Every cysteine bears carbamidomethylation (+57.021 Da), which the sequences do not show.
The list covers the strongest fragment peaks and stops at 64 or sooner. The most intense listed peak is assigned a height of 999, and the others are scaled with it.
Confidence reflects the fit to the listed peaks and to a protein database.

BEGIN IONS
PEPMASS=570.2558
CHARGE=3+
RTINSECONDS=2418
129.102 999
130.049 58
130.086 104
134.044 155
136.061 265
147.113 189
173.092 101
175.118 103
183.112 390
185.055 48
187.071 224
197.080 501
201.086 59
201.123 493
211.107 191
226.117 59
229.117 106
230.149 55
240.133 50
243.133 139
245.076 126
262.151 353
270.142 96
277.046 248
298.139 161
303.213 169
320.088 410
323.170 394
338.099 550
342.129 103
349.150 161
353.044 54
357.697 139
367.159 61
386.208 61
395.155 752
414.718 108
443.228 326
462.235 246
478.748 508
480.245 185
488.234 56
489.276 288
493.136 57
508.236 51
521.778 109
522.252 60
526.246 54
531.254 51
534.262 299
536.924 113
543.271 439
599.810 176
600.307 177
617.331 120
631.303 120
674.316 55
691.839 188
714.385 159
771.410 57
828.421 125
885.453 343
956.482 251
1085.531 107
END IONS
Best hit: EVS[Phospho]DIEAGGGPQGERK
Estimated confidence: high, 99%
Calculated mass: 1707.7465 Da
Mass error: -0.5 ppm
Share of listed intensity explained: 54%
Cleavages seen: 12 of 15
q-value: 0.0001
Measured neutral mass: 1707.746 Da
Order taken from the database: E1-V2, S3-D4, G13-E14
Fragment ions:
m/z 129.10: y1-H2O
m/z 130.09: y1-NH3
m/z 147.11: y1
m/z 173.09: internal EA-CO
m/z 187.07: internal GE
m/z 201.09: internal EA
m/z 201.12: a2
m/z 211.11: b2-H2O
m/z 226.12: internal PQ
m/z 229.12: b2
m/z 243.13: internal IE
m/z 298.14: b3-H3PO4
m/z 303.21: y2
m/z 357.70: y6²⁺
m/z 386.21: y7²⁺
m/z 414.72: y8²⁺
m/z 443.23: y9²⁺
m/z 478.75: y10²⁺
m/z 489.28: y4
m/z 493.14: b4-H2O
m/z 526.25: b5-H3PO4
m/z 534.26: y11-H2O²⁺
m/z 543.27: y11²⁺
m/z 599.81: y12²⁺
m/z 600.31: y5-NH3
m/z 617.33: y5
m/z 691.84: y14-H3PO4²⁺
m/z 714.39: y6
m/z 771.41: y7
m/z 828.42: y8
m/z 885.45: y9
m/z 956.48: y10
m/z 1085.53: y11

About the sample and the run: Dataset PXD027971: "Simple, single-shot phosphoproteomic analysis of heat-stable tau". Organisms in this study: Macaca mulatta and Rattus norvegicus. Sample conditions: material: dorsolateral prefrontal cortex; time: 7 years of age; age group: young; extract: heat-stable fraction, TiO2 phosphopeptide enrichment. Protease used: trypsin. Mass spectrometer: Q Exactive.